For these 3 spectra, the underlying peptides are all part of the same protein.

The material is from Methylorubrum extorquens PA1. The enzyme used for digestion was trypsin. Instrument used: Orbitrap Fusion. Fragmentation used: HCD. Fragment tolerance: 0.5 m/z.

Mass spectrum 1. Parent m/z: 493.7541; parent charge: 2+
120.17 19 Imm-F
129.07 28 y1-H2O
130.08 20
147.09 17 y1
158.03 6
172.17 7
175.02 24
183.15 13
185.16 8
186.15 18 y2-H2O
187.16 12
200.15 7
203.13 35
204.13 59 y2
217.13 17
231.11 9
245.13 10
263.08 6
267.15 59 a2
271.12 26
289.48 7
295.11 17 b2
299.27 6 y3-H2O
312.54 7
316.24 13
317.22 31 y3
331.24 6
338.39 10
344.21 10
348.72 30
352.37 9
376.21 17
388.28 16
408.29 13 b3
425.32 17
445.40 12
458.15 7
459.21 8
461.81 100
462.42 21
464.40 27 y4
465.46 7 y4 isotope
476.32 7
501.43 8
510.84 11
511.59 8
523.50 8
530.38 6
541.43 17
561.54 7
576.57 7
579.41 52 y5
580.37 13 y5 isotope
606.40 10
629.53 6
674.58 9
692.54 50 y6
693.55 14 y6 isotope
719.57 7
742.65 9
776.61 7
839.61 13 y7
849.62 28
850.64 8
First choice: M[+15.9949]FLDFLGK (99%)

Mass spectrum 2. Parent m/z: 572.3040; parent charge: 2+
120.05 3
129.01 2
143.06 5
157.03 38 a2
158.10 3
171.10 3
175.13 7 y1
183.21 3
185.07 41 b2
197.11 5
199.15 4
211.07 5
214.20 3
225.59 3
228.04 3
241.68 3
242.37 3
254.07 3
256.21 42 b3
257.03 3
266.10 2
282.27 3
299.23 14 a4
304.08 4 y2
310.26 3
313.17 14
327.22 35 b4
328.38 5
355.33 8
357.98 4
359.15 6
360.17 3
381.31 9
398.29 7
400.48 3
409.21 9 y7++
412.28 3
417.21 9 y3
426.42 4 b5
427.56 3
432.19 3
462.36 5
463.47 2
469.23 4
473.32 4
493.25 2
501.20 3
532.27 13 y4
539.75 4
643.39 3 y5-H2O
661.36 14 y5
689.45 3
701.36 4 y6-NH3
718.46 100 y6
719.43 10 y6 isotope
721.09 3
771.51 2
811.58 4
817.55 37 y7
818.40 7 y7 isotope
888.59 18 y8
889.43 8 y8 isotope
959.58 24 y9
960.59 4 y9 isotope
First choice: ALAAVGEDIER (99%)

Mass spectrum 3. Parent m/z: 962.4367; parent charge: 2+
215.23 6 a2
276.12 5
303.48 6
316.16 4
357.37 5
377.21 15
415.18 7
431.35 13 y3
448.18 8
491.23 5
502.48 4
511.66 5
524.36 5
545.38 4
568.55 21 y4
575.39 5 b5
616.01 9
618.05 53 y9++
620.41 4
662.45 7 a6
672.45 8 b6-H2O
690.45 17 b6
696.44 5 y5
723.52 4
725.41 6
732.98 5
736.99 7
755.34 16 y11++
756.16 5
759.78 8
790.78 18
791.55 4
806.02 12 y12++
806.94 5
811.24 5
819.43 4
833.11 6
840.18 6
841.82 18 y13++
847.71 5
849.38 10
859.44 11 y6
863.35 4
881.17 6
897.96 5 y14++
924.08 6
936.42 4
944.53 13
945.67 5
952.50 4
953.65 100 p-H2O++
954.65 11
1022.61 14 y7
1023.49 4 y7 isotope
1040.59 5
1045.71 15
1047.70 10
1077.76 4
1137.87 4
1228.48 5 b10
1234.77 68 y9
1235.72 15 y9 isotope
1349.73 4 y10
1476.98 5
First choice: EIATC[+57.0215]DPDYYKHQQR (99%)

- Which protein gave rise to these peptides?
  Leucine--tRNA ligase (leuS, A0A2N9AUK5).

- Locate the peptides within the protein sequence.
  EIATCDPDYYKHQQR (138-152), MFLDFLGK (153-160), ALAAVGEDIER (726-736).

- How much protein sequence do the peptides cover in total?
  They cover 4% of the protein, 34 of its 875 residues.